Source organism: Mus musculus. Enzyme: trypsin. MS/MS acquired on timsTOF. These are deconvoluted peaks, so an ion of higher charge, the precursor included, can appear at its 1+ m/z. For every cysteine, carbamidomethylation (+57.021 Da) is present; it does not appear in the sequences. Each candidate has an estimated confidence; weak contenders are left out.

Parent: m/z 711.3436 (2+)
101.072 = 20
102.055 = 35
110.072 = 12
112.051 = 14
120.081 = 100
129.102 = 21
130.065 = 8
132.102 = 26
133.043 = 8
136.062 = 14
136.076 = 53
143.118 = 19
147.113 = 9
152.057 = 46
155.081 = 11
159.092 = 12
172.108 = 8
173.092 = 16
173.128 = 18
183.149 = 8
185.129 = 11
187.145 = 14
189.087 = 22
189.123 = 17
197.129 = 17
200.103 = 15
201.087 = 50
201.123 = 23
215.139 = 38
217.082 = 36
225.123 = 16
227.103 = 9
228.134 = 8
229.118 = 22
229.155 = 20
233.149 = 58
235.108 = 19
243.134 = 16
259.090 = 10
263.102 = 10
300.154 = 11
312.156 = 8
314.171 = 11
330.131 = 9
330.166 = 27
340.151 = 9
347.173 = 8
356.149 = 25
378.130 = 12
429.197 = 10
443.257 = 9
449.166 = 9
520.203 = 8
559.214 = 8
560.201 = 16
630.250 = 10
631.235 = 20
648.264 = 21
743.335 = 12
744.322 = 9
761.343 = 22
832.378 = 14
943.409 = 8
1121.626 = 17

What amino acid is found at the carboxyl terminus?
L/I (leucine or isoleucine).

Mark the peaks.
y1 +L at 132.102, y2 +T at 233.149, b2 +QA at 200.103, b3 +F at 347.173, b6 +DDA at 648.264, b7 +I at 761.343, b8 +A at 832.378, y2-H2O at 215.139, y3-H2O at 330.166, y4-H2O at 443.257, b5-H2O at 559.214, b5-NH3 at 560.201, b6-H2O at 630.250, b6-NH3 at 631.235, b7-H2O at 743.335, b7-NH3 at 744.322, b9-H2O at 943.409, a1 at 101.072, a2 at 172.108, internal DAI at 300.154, internal IAE at 314.171, internal FDD at 378.130, internal AELD at 429.197, internal AFDD at 449.166, immonium E at 102.055, immonium F at 120.081

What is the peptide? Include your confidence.
QAFDDAIAELDTL
Posterior probability: 0.99

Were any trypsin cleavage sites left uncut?
Zero.

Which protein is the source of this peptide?
14-3-3 protein eta (Ywhah, P68510), residues 199 to 211.

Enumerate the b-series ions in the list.
b2, b3, b6, b7 and b8.